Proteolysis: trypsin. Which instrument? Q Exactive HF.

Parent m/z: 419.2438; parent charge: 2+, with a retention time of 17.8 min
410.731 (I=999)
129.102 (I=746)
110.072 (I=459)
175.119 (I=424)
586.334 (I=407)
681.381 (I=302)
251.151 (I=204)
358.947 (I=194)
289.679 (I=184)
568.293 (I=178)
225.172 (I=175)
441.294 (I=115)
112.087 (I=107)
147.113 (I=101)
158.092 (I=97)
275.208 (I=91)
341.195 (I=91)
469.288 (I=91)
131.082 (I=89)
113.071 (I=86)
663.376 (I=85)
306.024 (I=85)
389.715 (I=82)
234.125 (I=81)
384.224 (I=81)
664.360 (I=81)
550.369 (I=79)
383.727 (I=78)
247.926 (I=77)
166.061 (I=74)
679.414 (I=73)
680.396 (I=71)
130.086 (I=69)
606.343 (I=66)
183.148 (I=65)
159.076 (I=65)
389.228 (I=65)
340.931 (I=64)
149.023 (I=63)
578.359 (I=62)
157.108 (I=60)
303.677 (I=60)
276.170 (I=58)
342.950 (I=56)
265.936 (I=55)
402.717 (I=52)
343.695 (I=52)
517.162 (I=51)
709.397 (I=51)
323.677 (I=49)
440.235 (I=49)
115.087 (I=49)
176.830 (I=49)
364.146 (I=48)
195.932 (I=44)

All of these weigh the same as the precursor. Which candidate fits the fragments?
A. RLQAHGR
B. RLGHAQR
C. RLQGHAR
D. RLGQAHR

A, i.e. RLQAHGR.

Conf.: 99%
Ions assigned:
110.072: imm H
112.087: imm R-NH3
157.108: y1-H2O+
158.092: y1-NH3+
175.119: y1+
303.677: b5++
323.677: b6-NH3++
341.195: y6++
410.731: precursor-NH3++
440.235: y4+
441.294: a4+
469.288: b4+
568.293: y5+
606.343: b5+
663.376: b6+
664.360: y6-NH3+
681.381: y6+